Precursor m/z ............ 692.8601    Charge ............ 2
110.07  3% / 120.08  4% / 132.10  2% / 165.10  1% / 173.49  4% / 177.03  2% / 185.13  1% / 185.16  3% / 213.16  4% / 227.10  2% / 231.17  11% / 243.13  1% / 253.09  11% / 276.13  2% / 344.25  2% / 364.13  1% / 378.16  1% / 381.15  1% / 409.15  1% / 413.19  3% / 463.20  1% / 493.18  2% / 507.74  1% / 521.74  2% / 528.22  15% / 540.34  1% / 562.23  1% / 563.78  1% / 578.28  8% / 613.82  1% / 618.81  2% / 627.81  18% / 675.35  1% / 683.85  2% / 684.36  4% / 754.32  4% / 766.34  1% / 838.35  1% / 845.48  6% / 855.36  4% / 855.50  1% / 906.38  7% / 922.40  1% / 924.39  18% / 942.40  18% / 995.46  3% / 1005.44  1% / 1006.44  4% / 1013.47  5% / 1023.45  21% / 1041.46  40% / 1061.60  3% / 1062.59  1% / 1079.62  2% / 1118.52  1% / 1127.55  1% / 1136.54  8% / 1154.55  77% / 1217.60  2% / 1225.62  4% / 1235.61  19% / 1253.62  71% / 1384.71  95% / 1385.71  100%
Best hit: FQHDPETSVLVL [99%]
PTMs: none
Theoretical neutral mass: 1383.7034 Da
Precursor mass error: +1.6 ppm
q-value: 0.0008
Protein match: Neutral alpha-glucosidase AB (GANAB, Q14697)
Protein positions: 917-928
Species: Homo sapiens
Residues the ladder does not order: F1-Q2, P5-E6
Assignments: imm H (110.07), imm F (120.08), y1 (132.10), y2-H2O (213.16), internal PE (227.10), y2 (231.17), internal HD (253.09), b2 (276.13), y3 (344.25), internal QHD (381.15), b3 (413.19), b4 (528.22), precursor-H2O++ (683.85), b6 (754.32), b7 (855.36), b8-H2O (924.39), b8 (942.40), a9 (1013.47), b9-H2O (1023.45), b9 (1041.46), b10-H2O (1136.54), b10 (1154.55), a11 (1225.62), b11-H2O (1235.61), b11 (1253.62), precursor (1384.71), precursor isotope (1385.71)

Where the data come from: Organism(s): Homo sapiens. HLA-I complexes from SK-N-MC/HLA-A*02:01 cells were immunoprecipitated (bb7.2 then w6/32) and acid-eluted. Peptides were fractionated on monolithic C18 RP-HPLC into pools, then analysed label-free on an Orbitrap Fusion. Experimental condition: run type: fraction series; strain: SK-N-MC expressing HLA-A*02:01; material: cells; health: Ewing sarcoma; treatment: untreated; extract: HLA class I peptides (bb7.2 immunoprecipitation); fraction: 6. No protease was used to prepare these peptides. The instrument in this experiment was Orbitrap Fusion.